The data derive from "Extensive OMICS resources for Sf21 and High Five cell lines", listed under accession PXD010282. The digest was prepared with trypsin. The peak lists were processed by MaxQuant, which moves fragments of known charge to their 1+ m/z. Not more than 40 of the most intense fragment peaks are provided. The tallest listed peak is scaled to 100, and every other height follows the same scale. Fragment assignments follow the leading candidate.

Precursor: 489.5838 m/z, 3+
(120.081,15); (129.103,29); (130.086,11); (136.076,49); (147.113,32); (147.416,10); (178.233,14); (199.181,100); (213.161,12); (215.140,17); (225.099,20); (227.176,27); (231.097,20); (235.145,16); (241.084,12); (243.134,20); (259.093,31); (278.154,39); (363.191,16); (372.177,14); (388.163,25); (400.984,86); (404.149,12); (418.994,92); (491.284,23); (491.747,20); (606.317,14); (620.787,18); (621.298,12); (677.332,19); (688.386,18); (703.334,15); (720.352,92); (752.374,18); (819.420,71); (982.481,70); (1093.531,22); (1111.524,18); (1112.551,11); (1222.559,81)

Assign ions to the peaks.
147.113 is y1 +K, 363.191 is y3 +SE, 491.284 is y4 +K, 606.317 is y5 +D, 720.352 is y6 +N, 819.420 is y7 +V, 982.481 is y8 +Y, 491.747 is y8++, 1111.524 is y9 +E, 620.787 is y10++ +E, 677.332 is y11++ +L, 227.176 is b2 +LL, 129.103 is y1-H2O, 130.086 is y1-NH3, 703.334 is y6-NH3, 1093.531 is y9-H2O, 1222.559 is y10-H2O, 199.181 is a2, 215.140 is int LE-CO, 231.097 is int EE-CO, 241.084 is int EE-H2O, 243.134 is int LE, 259.093 is int EE, 372.177 is int LEE, 136.076 is Y immonium

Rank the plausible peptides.
LLEEYVNDKSEK
Confidence: 0.99